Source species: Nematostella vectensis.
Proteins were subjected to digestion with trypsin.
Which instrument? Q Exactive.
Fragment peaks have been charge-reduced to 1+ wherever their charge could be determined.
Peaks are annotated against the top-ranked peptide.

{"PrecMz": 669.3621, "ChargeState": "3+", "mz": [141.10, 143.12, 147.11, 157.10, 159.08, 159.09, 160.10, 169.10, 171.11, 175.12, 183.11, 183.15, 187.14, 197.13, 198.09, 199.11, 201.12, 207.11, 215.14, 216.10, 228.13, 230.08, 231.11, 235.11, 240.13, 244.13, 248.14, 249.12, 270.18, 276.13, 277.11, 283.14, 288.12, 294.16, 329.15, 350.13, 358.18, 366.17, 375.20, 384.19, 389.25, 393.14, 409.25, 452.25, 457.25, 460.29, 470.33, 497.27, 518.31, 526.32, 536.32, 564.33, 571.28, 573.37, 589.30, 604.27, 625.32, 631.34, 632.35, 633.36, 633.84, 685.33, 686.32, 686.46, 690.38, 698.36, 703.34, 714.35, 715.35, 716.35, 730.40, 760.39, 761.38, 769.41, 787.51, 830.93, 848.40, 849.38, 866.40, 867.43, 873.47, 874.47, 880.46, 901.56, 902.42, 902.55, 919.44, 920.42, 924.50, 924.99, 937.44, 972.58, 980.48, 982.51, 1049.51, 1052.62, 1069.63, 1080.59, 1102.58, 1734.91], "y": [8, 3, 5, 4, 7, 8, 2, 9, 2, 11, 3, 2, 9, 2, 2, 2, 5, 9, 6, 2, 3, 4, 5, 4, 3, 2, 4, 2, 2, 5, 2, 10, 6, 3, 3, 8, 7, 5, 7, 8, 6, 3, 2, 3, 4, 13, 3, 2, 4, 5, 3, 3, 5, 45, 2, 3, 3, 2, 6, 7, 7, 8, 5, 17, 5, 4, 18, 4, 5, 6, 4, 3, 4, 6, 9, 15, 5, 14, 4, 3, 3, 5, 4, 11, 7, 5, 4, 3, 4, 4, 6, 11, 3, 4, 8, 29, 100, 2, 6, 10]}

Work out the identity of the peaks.
1069.63 → y10
573.37 → y5
1052.62 → y10-NH3
703.34 → b6
686.46 → y6
849.38 → b7-NH3
460.29 → y4
972.58 → y9
175.12 → y1
283.14 → int. PAN
207.11 → int. YA-CO
169.10 → int. AP
187.14 → int. TI-CO
384.19 → int. PANT
141.10 → int. AP-CO
685.33 → b6-H2O
358.18 → b3-NH3
375.20 → b3
937.44 → b8
215.14 → int. TI
389.25 → y3
526.32 → y10-H2O++
686.32 → b6-NH3
571.28 → b5-H2O
276.13 → b2
848.40 → b7-H2O
248.14 → a2
457.25 → b4-NH3
866.40 → b7
230.08 → int. DN
919.44 → b8-H2O
235.11 → int. YA
920.42 → b8-NH3
393.14 → int. DNY
240.13 → int. APA
329.15 → int. VDN
589.30 → b5
198.09 → int. NT-H2O
497.27 → int. PANTI
216.10 → int. NT
197.13 → int. TI-H2O

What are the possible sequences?
QFVVDNYAPANTIIATLR (confidence 0.99)